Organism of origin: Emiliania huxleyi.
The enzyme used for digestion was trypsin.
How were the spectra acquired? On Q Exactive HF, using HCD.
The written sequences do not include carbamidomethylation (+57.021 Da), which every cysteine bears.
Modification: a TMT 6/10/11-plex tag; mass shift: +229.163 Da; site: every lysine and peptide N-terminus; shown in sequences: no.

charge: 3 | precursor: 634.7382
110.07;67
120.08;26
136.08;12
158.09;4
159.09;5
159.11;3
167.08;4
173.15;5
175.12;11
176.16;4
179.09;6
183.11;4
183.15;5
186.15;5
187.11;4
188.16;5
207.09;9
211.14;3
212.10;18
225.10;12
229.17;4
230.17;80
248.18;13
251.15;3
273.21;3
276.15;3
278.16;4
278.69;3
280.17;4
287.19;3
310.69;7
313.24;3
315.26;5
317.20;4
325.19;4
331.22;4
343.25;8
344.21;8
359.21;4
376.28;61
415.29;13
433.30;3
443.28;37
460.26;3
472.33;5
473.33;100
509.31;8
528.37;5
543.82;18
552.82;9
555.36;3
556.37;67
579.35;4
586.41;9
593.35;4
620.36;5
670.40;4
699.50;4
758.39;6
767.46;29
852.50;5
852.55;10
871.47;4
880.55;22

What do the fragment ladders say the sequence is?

The precursor at m/z 634.7382 with charge 3+ has a neutral mass of 1901.193 Da.

Here is the y series, read from the C-terminus and starting from water plus a proton (19.018):
y1 376.28: +357.26 = K(+229.16)
y2 473.33: +97.05 = P
y3 586.41: +113.08 = L/I
y4 699.50: +113.09 = L/I
Whole peptide (MH+) minus the last y ion: 1202.70 = a stretch of undetermined residues

b series, N-terminal residue first, counted from a proton (1.007):
b1 287.19: +286.18 = G with the terminal +229.16
b2 344.21: +57.02 = G
b3 443.28: +99.07 = V
b4 556.37: +113.09 = L/I
b6 767.46: +211.09 = a gap, perhaps N + P
b7 880.55: +113.09 = L/I

Given the precursor mass, the b ion at 880.55 and the y ion at 699.50 break bonds that are 323.16 apart: a gap, perhaps H + W

Putting the steps together: GGVL<gap 211.09>L<gap 323.16>LLPK. This is not a full sequence. I and L are not distinguished.

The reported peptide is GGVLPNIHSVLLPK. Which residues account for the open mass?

The gap of 211.09 is PN, calculated 211.096.
The gap of 323.16 is HSV, calculated 323.159.
The whole peptide comes to 1901.187 Da, against 1901.193 measured.

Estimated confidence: near certain
Assigned peaks: 110.07: imm. H, 159.11: int SV-CO, 183.15: int LP-CO, 187.11: int SV, 207.09: int HS-H2O, 211.14: int LP, 212.10: int PN, 225.10: int HS, 230.17: whole tag, 251.15: int IH, 287.19: b1, 325.19: int LPN, 344.21: b2, 376.28: y1, 415.29: a3, 443.28: b3, 473.33: y2, 509.31: b8 2+, 528.37: a4, 543.82: b9-H2O 2+, 552.82: b9 2+, 556.37: b4, 586.41: y3, 593.35: b10-H2O 2+, 699.50: y4, 767.46: b6, 852.55: a7, 880.55: b7